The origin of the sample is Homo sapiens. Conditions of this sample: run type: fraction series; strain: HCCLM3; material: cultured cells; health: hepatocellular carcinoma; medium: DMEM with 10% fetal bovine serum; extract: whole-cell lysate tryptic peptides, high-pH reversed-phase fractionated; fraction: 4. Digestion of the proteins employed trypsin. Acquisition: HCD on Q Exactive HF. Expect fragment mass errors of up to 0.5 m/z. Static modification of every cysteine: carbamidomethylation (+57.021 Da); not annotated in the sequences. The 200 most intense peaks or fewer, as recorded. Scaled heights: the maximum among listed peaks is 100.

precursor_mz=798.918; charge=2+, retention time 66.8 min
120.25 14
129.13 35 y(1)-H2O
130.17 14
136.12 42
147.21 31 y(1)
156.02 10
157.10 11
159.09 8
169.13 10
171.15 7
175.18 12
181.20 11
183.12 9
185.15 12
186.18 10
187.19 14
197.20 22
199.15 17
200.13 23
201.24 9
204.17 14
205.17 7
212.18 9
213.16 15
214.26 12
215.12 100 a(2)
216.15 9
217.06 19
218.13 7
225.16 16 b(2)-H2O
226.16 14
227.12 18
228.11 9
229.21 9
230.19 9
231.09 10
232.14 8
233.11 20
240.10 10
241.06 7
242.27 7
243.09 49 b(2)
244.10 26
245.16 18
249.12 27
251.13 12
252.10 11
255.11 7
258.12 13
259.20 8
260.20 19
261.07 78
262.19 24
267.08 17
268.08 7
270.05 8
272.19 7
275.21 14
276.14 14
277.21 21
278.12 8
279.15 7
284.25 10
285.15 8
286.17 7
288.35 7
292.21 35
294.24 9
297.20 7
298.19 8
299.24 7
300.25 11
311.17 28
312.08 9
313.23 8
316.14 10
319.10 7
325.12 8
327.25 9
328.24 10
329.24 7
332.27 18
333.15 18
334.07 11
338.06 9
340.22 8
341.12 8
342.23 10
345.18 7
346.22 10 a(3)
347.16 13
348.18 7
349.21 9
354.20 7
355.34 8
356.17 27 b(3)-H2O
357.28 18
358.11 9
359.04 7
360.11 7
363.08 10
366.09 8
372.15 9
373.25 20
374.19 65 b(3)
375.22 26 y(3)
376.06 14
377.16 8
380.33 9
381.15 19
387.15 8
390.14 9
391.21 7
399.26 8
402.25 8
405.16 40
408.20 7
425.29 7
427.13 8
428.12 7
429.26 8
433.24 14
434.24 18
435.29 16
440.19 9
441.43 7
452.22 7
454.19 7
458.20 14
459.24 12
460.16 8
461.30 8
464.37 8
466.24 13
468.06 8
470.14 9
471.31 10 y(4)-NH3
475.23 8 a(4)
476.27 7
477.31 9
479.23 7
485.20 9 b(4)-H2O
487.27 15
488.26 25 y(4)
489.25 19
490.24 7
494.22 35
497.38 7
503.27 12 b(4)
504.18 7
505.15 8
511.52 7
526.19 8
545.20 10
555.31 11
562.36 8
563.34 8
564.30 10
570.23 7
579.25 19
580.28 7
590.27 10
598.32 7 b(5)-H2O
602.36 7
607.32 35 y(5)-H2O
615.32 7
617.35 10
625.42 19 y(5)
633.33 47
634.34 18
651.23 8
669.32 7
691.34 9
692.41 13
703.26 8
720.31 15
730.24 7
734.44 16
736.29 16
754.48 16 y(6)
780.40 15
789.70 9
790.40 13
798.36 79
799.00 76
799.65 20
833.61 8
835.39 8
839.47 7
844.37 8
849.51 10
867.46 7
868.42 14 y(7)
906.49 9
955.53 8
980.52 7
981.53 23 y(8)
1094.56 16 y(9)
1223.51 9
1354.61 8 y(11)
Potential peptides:
* EIMEILNEHLLDK (almost certain, 99%)
Mods: none | Share of listed intensity explained: 20% | Protein's organism: Homo sapiens | Precursor neutral mass: 1595.821 Da | Order not fixed by the main ion series: E1-I2, L11-D12